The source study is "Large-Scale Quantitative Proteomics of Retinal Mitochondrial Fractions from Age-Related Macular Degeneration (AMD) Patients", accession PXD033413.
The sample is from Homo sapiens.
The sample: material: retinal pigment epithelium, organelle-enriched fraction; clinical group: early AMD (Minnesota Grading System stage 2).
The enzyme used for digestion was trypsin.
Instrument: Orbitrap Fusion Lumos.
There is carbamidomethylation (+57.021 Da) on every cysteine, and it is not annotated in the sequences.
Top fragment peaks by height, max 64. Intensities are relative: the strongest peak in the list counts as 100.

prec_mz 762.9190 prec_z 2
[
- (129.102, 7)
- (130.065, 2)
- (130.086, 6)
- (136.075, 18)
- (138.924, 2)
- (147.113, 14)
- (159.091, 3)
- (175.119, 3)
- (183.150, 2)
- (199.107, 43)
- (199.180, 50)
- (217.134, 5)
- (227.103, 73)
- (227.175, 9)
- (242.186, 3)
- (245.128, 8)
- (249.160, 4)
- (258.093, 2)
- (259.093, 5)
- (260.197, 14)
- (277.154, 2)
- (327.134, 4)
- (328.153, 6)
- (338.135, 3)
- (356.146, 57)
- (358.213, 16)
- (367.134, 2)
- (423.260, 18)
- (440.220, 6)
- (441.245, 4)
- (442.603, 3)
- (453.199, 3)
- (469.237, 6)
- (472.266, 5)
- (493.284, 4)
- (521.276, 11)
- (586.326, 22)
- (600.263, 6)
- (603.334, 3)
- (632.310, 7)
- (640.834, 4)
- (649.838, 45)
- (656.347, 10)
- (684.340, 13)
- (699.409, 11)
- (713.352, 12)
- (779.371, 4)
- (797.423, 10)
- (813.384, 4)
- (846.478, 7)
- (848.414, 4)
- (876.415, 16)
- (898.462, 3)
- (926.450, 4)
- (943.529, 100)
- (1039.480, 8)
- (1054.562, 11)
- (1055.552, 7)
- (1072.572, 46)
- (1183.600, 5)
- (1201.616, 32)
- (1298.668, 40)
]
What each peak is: 129.10 is y1-H2O, 130.09 is y1-NH3, 136.08 is Y immonium, 147.11 is y1, 199.11 is int PE-CO, 199.18 is a2, 217.13 is int PF-CO, 227.10 is int PE, 227.18 is b2, 242.19 is y2-H2O, 245.13 is int PF, 249.16 is int LY-CO, 259.09 is int EE, 260.20 is y2, 277.15 is int LY, 327.13 is int YY, 338.14 is int PEE-H2O, 356.15 is int PEE, 358.21 is int PFL, 423.26 is y3, 440.22 is int LYY, 453.20 is int PEEP, 472.27 is y7 2+, 521.28 is int PFLY, 586.33 is y4, 600.26 is int PEEPF, 640.83 is y10-H2O 2+, 649.84 is y10 2+, 684.34 is int PFLYY, 699.41 is y5, 713.35 is int PEEPFL, 797.42 is int PFLYYL, 846.48 is y6, 943.53 is y7, 1054.56 is y8-H2O, 1055.55 is y8-NH3, 1072.57 is y8, 1183.60 is y9-H2O, 1201.62 is y9, 1298.67 is y10
Top candidate: LLPEEPFLYYLK
Match probability: 99%
Modifications: none
Calculated mass: 1523.8276 Da
Share of listed intensity explained: 88%
Protein: Regulator of microtubule dynamics protein 2 (RMDN2, Q96LZ7)
Residues: 298-309
Order taken from the database: none